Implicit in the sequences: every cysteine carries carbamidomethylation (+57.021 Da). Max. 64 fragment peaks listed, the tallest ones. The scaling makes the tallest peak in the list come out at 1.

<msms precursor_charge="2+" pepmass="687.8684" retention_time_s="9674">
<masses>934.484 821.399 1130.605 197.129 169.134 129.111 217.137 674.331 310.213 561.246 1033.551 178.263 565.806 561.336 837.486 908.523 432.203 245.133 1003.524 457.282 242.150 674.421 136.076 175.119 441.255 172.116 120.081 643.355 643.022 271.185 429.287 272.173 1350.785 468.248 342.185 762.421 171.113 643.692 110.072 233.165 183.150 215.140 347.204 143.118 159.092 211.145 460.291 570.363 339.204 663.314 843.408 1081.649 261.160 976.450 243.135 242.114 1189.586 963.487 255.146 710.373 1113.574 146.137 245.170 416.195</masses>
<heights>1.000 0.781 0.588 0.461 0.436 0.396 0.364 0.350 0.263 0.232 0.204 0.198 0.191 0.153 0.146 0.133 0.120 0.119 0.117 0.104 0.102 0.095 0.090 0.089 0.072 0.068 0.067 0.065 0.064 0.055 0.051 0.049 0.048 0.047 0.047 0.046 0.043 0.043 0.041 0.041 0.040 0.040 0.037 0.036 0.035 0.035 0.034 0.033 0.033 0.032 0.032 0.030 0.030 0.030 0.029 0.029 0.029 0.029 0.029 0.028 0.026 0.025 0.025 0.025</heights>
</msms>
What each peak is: 175.119 y1, 272.173 y2, 432.203 y3, 561.246 y4, 674.331 y5, 821.399 y6, 934.484 y7, 1033.551 y8, 1130.605 y9, 565.806 y9++, 245.133 b2, 342.185 b3, 441.255 b4, 255.146 y2-NH3, 1113.574 y9-NH3, 217.137 a2, 169.134 int. PV-CO, 183.150 int. LP-CO, 197.129 int. PV, 211.145 int. LP, 215.140 int. IE-CO, 233.165 int. LF-CO, 243.135 int. IE, 261.160 int. LF, 310.213 int. LPV, 457.282 int. PVLF, 570.363 int. PVLFI, 120.081 F immonium
Possible peptides:
#1 MLPVLFIECPR: 99%
Formula: C63H103N15O15S2 | Calculated monoisotopic mass: 1373.7199 Da | Precursor error: +1.7 ppm | Share of listed intensity explained: 70% | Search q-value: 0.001 | Organism: Rhizobium etli | Neutral mass: 1373.722 Da

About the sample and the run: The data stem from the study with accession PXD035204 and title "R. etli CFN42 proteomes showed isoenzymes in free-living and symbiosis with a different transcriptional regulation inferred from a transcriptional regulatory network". Sample species: Rhizobium etli CFN 42. Comparative proteomics of Rhizobium etli CFN42 grown free-living for 6 h in ammonium-succinate minimal medium versus bacteroids isolated from Phaseolus vulgaris nodules at 18 days post-inoculation. Protein profiles were used to identify condition-specific isoenzymes and to infer transcriptional regulatory networks for each state. Experimental condition: strain: CFN42; material: free-living cells; setting: free-living culture; time: 6 h growth; medium: minimal medium with ammonium chloride and succinate. The protease here was trypsin. Precursors were fragmented using HCD; instrument: LTQ.